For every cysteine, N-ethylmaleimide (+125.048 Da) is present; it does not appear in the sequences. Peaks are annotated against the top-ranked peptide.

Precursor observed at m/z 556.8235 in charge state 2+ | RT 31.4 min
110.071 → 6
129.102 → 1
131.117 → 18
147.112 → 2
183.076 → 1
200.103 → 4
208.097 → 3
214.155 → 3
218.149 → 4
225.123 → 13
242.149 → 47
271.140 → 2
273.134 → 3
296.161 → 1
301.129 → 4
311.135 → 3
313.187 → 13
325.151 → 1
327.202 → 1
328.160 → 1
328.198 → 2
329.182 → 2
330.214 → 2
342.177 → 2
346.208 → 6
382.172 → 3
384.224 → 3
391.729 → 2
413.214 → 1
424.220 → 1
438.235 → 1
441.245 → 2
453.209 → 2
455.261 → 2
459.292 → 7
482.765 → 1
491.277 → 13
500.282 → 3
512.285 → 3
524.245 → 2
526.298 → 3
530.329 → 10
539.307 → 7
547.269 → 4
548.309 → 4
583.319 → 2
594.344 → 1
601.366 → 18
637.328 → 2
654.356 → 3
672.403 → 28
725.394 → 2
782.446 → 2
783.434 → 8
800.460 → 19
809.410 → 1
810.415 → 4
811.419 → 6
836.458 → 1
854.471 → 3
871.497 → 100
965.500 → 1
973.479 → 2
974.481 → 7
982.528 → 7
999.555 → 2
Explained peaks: y1 +K = 147.112 | y2 +A = 218.149 | y3 +Q = 346.208 | y4 +L = 459.292 | y5 +A = 530.329 | y6 +A = 601.366 | y7 +A = 672.403 | y8 +Q = 800.460 | y9 +A = 871.497 | y10 +Q = 999.555 | y10++ = 500.282 | b2 +LQ = 242.149 | b3 +A = 313.187 | b4 +Q = 441.245 | b5 +A = 512.285 | b6 +A = 583.319 | b7 +A = 654.356 | y1-H2O = 129.102 | y3-H2O = 328.198 | y3-NH3 = 329.182 | y8-NH3 = 783.434 | y9-NH3 = 854.471 | y10-NH3 = 982.528 | b2-NH3 = 225.123 | b3-NH3 = 296.161 | b4-NH3 = 424.220 | b7-NH3 = 637.328 | a2 = 214.155 | p-NH3++ = 548.309 | int QA = 200.103 | int AQA = 271.140 | int AAAL = 327.202 | int QAQ = 328.160 | int AQAA = 342.177 | int AALQ = 384.224
Top candidate: LQAQAAALQAK, probability 99%
Mods: none | Calculated monoisotopic mass: 1111.6350 Da | Precursor mass error: -2.3 ppm | Backbone bonds with an ion: 10 of 10 | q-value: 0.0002 | Precursor neutral mass: 1111.632 Da

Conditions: The study covers Yarrowia lipolytica and Rhodotorula toruloides. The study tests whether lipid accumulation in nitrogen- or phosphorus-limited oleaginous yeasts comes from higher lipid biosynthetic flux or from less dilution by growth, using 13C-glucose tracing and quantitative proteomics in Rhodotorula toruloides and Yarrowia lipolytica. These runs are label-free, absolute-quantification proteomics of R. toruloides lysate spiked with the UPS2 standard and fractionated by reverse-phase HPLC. Recorded for this sample: strain: IFO0880; material: cells; method: label-free data-dependent acquisition, Orbitrap Fusion Lumos. enzyme=trypsin. Fragment ions were generated by HCD.